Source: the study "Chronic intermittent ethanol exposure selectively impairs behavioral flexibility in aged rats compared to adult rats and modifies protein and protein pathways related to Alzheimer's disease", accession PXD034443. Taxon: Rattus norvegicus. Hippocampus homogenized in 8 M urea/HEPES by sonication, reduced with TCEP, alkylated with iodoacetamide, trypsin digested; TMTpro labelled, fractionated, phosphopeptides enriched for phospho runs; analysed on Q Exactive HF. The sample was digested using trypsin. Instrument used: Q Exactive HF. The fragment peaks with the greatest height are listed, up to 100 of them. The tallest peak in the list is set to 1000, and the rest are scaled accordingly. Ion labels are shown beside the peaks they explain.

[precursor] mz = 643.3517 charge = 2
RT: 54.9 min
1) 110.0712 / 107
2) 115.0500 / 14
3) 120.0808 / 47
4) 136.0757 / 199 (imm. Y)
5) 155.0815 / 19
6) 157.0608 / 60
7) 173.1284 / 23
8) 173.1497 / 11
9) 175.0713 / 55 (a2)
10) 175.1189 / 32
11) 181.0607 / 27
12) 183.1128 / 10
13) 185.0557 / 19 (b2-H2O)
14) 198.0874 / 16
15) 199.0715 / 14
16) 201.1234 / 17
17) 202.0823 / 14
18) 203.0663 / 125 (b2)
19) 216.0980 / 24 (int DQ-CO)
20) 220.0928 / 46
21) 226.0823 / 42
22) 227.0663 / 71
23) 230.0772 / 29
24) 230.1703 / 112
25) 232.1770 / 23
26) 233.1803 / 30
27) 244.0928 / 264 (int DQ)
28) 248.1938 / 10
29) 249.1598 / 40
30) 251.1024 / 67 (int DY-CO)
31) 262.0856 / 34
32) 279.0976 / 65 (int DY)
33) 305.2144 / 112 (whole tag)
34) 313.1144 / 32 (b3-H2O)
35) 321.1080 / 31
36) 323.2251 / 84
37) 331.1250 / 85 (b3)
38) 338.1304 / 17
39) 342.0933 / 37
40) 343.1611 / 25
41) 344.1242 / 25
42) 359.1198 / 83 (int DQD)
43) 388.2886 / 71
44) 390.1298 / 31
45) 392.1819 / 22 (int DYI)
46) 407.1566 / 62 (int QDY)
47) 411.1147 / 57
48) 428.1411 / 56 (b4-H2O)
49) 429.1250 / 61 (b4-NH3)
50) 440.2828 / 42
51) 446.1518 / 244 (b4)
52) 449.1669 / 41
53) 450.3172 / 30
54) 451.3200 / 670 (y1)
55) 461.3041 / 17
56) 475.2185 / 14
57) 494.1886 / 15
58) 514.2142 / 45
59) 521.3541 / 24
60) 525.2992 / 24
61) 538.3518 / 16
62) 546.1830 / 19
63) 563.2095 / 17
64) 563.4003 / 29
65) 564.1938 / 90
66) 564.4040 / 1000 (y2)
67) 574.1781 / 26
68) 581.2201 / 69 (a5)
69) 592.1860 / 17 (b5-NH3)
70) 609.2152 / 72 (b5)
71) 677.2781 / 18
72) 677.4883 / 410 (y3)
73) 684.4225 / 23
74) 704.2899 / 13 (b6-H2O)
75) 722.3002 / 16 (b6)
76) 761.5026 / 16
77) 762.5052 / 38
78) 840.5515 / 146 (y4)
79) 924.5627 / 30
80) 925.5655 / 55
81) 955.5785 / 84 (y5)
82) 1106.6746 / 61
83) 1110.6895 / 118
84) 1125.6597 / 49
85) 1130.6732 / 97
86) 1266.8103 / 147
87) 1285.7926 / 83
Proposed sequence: SDQDYILK(+304.21) (prob. 99%)
Mods: a TMTpro tag on K8; Elemental formula: C51[13C]7H93N11[15N]2O19; Precursor error: +0.2 ppm; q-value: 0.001